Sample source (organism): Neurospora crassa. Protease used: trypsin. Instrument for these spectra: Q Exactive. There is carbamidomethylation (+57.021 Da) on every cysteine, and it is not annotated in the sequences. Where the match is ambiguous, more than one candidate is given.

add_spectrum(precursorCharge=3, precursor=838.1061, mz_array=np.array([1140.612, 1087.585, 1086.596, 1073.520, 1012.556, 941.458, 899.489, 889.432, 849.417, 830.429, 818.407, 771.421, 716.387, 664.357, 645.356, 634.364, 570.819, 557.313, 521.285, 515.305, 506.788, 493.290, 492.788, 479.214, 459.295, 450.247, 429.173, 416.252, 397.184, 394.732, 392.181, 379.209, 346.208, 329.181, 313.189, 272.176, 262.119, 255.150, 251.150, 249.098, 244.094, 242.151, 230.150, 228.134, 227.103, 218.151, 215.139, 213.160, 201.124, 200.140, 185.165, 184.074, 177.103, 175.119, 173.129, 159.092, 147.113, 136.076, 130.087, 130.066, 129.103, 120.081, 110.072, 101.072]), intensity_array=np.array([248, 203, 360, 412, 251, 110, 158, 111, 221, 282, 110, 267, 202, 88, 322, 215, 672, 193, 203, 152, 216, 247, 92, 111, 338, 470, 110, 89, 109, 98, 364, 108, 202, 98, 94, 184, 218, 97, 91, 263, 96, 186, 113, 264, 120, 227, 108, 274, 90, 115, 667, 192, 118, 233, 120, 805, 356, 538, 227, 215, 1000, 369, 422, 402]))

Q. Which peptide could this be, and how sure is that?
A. VLNGHLHQLQWIDQNAADLQAK
ID confidence: near certain

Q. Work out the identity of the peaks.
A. 101.072 = immonium Q | 110.072 = immonium H | 129.103 = y1-H2O+ | 130.087 = y1-NH3+ | 147.113 = y1+ | 159.092 = immonium W | 185.165 = a2+ | 200.140 = y2-H2O+ | 201.124 = y2-NH3+ | 213.160 = b2+ | 218.151 = y2+ | 228.134 = int. LN | 230.150 = y4++ | 242.151 = int. QL | 244.094 = int. DQ | 251.150 = int. HL | 313.189 = int. LQA | 329.181 = y3-NH3+ | 346.208 = y3+ | 379.209 = int. LHQ | 429.173 = int. DQNA | 450.247 = b8++ | 459.295 = y4+ | 493.290 = a5+ | 506.788 = b9++ | 521.285 = b5+ | 570.819 = b10++ | 634.364 = b6+ | 645.356 = y6+ | 716.387 = y7+ | 771.421 = b7+ | 830.429 = y8+ | 899.489 = b8+ | 941.458 = y9-NH3+ | 1012.556 = b9+ | 1073.520 = y10+ | 1140.612 = b10+